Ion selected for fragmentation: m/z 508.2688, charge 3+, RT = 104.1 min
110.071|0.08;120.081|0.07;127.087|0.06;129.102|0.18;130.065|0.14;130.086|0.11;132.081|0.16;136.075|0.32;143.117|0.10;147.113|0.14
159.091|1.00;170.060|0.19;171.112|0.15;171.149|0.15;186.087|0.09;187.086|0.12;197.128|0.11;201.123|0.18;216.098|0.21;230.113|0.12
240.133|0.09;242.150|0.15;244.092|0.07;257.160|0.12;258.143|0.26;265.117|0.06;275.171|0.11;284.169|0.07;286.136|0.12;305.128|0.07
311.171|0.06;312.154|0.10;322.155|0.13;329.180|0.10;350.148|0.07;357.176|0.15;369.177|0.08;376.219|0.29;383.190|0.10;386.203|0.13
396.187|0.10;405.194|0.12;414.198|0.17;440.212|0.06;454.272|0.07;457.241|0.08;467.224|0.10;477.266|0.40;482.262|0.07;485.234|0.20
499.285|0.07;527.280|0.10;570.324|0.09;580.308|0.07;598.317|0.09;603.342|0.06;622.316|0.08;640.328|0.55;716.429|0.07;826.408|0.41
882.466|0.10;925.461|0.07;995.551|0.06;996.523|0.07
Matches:
  IGADGLAVWYTTQK, very high, 99%
PTMs: none; Formula: C70H107N17O21; Calculated monoisotopic mass: 1521.7827 Da; Matched intensity: 67%; Cleavages seen: 12 of 13; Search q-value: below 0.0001; Precursor neutral mass: 1521.785 Da; Residues the ladder does not order: I1-G2
Assignments:
129.102,y1-H2O
130.086,y1-NH3
136.075,imm(Y)
143.117,a2
147.113,y1
159.091,imm(W)
171.112,b2
230.113,internal TQ
242.150,b3
244.092,internal GAD
257.160,y2-H2O
258.143,y2-NH3
265.117,internal YT
275.171,y2
312.154,y5-NH3(2+)
322.155,internal WY-CO
329.180,a4
350.148,internal WY
357.176,b4
376.219,y3
386.203,a5
396.187,b5-H2O
405.194,y6-NH3(2+)
414.198,b5
477.266,y4
499.285,a6
527.280,b6
570.324,a7
580.308,b7-H2O
598.317,b7
622.316,y5-H2O
640.328,y5
826.408,y6
996.523,y8

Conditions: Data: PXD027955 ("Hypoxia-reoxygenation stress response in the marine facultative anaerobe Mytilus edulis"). The sample under study is from Mytilus edulis. The sample: material: digestive gland mitochondria; extract: phosphoprotein enrichment; treatment: normoxic control. The digest was prepared with trypsin. The mass spectrometer was Q Exactive.